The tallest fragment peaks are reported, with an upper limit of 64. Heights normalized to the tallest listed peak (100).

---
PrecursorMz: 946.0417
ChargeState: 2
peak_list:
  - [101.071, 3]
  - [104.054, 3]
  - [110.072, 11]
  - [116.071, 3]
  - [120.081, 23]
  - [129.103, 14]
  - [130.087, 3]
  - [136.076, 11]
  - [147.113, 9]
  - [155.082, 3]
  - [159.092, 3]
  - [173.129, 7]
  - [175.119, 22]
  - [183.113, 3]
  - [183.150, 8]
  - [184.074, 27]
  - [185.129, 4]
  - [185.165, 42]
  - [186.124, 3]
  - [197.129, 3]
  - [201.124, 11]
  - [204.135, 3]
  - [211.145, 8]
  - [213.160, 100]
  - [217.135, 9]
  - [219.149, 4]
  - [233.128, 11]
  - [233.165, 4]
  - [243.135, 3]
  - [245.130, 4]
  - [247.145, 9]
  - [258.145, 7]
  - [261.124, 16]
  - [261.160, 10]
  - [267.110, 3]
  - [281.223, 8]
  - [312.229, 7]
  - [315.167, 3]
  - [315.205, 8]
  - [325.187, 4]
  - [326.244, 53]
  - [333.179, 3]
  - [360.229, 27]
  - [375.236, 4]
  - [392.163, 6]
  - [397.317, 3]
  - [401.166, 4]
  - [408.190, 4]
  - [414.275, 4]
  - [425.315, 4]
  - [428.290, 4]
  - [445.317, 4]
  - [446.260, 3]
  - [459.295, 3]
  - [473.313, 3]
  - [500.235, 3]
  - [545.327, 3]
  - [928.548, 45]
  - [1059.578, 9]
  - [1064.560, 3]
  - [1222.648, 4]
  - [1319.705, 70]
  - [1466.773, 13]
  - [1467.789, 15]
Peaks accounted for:
- 104.054: immonium M
- 120.081: immonium F
- 136.076: immonium Y
- 173.129: int(SL-CO)
- 175.119: y1
- 183.113: int(SL-H2O)
- 183.150: int(PL-CO)
- 185.165: a2
- 201.124: int(SL)
- 211.145: int(PL)
- 213.160: b2
- 217.135: int(FP-CO)
- 219.149: int(VF-CO)
- 233.128: int(PY-CO)
- 243.135: int(LE)
- 245.130: int(FP)
- 247.145: int(VF)
- 261.124: int(PY)
- 312.229: int(VLV)
- 326.244: b3
- 360.229: int(LVF)
- 375.236: y3
- 392.163: int(PYM)
- 397.317: a4
- 408.190: int(FPY)
- 425.315: b4
- 459.295: int(VLVF)
- 928.548: y8
- 1059.578: y9
- 1222.648: y10
- 1319.705: y11
- 1466.773: y12
- 1467.789: y12 iso1
Suggested sequence: LVLVFPYMPLTLESLR
Posterior probability: 0.99
Molecular formula: C91H147N19O22S
Error: -0.0 ppm
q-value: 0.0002
Source protein: cyclin-dependent kinase (div-4, Q7RZ48)
Residues: 165-180
Species: Neurospora crassa
Measured neutral mass: 1890.069 Da

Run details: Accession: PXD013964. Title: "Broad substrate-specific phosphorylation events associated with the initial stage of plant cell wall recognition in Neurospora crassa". The sample is from Neurospora crassa. Cleaved with trypsin. Instrument for these spectra: Q Exactive.